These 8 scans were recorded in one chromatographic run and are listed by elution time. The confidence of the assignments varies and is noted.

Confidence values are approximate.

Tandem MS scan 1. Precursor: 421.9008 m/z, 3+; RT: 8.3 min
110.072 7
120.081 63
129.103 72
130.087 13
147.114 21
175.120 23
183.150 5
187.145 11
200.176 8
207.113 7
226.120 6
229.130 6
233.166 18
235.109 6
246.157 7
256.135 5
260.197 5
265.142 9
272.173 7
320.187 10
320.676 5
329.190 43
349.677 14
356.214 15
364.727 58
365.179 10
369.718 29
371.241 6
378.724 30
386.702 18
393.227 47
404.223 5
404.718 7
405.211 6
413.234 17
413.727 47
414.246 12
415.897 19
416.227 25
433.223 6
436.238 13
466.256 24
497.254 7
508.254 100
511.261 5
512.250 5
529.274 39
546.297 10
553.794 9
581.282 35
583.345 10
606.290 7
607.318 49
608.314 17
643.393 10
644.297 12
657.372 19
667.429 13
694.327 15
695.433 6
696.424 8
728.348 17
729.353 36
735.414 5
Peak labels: no assignments
Peptide: unidentified

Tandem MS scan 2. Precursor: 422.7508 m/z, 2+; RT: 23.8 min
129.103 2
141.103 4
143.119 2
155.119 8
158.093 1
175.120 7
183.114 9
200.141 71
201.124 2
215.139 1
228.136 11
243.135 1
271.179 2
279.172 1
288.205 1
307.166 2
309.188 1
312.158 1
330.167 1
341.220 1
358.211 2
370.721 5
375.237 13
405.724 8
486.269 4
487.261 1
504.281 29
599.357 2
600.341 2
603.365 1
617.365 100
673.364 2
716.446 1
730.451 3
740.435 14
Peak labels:
| m/z | ion |
|---|---|
| 158.093 | y1-NH3 |
| 175.120 | y1 |
| 183.114 | int. SI-H2O |
| 200.141 | a2 |
| 201.124 | int. SI |
| 215.139 | int. LE-CO |
| 228.136 | b2 |
| 243.135 | int. LE |
| 271.179 | y2-NH3 |
| 288.205 | y2 |
| 309.188 | y5++ |
| 312.158 | int. LES-H2O |
| 330.167 | int. LES |
| 341.220 | b3 |
| 358.211 | y3-NH3 |
| 375.237 | y3 |
| 486.269 | y4-H2O |
| 504.281 | y4 |
| 599.357 | y5-H2O |
| 600.341 | y5-NH3 |
| 617.365 | y5 |
| 730.451 | y6 |
Peptide: NILESIR [95%]
Mods: none
Calculated monoisotopic mass: 843.4814 Da
Cleavages seen: 6 of 6
Order not shown by the fragments: none

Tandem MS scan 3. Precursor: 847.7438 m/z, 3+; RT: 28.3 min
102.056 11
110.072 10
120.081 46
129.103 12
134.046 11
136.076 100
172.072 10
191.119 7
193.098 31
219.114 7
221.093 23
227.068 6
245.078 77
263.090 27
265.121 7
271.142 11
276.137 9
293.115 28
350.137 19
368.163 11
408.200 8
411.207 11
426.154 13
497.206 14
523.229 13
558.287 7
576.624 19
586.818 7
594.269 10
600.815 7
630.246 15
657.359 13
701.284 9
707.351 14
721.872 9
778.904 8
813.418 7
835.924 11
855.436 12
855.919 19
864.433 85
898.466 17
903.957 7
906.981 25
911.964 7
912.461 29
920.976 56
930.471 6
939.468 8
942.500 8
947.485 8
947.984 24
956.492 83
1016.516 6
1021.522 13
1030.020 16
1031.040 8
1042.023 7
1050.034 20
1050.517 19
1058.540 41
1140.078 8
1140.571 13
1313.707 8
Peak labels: no assignments
Peptide: no confident match

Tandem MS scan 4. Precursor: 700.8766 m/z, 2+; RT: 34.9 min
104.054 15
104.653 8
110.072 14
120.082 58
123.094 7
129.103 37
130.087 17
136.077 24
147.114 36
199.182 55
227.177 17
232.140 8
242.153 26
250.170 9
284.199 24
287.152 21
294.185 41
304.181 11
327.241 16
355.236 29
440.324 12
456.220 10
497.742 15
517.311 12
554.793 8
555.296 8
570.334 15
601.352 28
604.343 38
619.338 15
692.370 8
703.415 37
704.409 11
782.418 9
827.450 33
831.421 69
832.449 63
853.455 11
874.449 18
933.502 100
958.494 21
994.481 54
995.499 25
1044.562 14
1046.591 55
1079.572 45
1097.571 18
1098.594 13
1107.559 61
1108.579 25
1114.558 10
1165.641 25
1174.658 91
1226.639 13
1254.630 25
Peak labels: no assignments
Peptide: unassigned
Part of the spectrum fits: LLGALTEVSTALGR (2+, m/z 700.91): b2 227.177, y2 232.140, b3 284.199, b4 355.236, y5 517.311, y6 604.343, y7 703.415, y8 832.449, y9 933.502, y10 1046.591

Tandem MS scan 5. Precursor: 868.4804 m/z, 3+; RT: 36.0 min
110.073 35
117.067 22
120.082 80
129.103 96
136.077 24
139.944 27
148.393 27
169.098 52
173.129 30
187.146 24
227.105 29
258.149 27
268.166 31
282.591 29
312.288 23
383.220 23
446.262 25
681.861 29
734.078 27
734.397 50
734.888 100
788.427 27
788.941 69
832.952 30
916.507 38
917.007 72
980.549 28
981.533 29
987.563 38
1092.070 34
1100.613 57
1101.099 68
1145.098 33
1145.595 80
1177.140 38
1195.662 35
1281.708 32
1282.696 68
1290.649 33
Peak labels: no assignments
Peptide: no peptide assigned

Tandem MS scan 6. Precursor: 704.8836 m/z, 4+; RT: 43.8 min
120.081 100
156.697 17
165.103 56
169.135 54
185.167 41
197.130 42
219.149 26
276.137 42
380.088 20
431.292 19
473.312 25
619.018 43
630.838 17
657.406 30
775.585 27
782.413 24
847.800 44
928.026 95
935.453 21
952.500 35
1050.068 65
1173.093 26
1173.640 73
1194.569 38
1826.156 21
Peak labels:
| m/z | ion |
|---|---|
| 120.081 | imm. F |
| 169.135 | int. PV-CO |
| 197.130 | int. PV |
| 276.137 | b2 |
| 619.018 | y16+++ |
| 657.406 | y11++ |
| 782.413 | y20+++ |
| 847.800 | y22+++ |
| 928.026 | y16++ |
| 1050.068 | y18++ |
Peptide: FQPVFVDEPTVEDTISILRGLRER [60%]; alternatively other [40%]

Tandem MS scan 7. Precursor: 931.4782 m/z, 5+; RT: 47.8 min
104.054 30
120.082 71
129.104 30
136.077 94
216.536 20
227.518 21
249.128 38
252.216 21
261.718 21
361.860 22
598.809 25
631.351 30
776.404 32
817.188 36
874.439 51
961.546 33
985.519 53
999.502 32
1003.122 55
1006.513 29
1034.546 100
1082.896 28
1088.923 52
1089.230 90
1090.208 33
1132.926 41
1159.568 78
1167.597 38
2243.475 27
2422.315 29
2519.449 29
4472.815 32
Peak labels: no assignments
Peptide: not identified

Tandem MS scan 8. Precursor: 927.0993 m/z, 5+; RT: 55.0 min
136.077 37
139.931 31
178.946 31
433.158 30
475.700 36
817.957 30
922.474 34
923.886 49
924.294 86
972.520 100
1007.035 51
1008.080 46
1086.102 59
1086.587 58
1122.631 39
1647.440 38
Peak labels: no assignments
Peptide: none found

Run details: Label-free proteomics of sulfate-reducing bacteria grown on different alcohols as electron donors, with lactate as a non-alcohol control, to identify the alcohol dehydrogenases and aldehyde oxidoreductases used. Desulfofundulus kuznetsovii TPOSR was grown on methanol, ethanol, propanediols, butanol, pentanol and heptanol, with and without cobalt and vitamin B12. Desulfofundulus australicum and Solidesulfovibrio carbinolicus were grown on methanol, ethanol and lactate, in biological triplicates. Sample details: material: cells; genotype: wild type; treatment: electron donor: ethanol; dose: 20 mM; medium: sulfate basal medium with cobalt and vitamin B12; time: mid-exponential phase. Enzymatic digestion was performed using trypsin. The instrument in this experiment was Orbitrap Exploris 480; ions were fragmented by HCD.